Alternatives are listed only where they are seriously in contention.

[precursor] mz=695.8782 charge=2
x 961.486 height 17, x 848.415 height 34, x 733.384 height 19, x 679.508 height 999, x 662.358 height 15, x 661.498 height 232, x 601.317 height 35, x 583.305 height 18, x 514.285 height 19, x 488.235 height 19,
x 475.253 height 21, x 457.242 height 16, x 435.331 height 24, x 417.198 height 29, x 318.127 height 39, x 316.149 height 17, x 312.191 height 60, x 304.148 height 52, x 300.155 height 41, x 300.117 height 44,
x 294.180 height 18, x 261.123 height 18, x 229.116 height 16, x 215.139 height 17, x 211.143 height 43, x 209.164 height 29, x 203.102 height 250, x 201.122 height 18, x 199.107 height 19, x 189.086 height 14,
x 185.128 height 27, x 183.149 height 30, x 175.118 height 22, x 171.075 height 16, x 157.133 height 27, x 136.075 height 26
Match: TSEVIAIYPITPS
Conf.: 99%
Modifications: none | Formula: C64H103N13O21 | Calculated monoisotopic mass: 1389.7391 Da | Error: +1.9 ppm | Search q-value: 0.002 | Neutral mass: 1389.742 Da | Residues whose order the peaks leave open: T1-S2, I5-A6, I7-Y8, P9-I10, P12-S13
Annotation: imm(Y) = 136.075, b2-H2O = 171.075, b2 = 189.086, y2 = 203.102, int(PIT-H2O) = 294.180, b3-H2O = 300.117, y3 = 304.148, int(PIT) = 312.191, int(SEV) = 316.149, b3 = 318.127, b4 = 417.198, int(YPIT) = 475.253, y5 = 514.285, b6-H2O = 583.305, b6 = 601.317

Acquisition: Protease: trypsin. These are HCD spectra.